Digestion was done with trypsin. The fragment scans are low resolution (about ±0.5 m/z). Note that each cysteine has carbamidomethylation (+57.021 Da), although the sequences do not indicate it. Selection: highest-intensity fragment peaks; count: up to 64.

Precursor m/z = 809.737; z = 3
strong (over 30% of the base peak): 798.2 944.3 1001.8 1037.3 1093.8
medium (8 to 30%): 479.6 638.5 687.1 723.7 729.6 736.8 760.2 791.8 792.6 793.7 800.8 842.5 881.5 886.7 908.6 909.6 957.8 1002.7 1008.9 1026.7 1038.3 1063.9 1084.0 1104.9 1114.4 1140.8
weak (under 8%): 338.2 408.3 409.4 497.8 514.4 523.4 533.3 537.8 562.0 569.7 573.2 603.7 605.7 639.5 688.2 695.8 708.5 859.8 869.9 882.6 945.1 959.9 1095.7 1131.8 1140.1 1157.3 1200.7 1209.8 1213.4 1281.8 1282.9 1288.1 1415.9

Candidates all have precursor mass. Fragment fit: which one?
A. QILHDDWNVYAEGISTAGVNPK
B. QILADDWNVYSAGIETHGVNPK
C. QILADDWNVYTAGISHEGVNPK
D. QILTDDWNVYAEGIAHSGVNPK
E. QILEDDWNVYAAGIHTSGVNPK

B, sequence QILADDWNVYSAGIETHGVNPK. How many b and y ions does each candidate match? 8 for A, 17 for B, 14 for C, 5 for D and 5 for E.

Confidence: 99%
Annotated peaks:
1093.8	y20++
1001.8	y18++
1037.3	y19++
944.3	y17++
886.7	y16++
687.1	y13++
1084.0	b20-NH3++ or b20-H2O++
729.6	y20+++
957.8	b17++
793.7	y15++
1026.7	b19-H2O++
881.5	y8
736.8	y14++
842.5	b7
708.5	b13-H2O++
562.0	y11++
497.8	y9++
514.4	y5
338.2	b3-NH3
882.6	y8 isotope
1200.7	b10-H2O
408.3	b4-H2O
1209.8	y12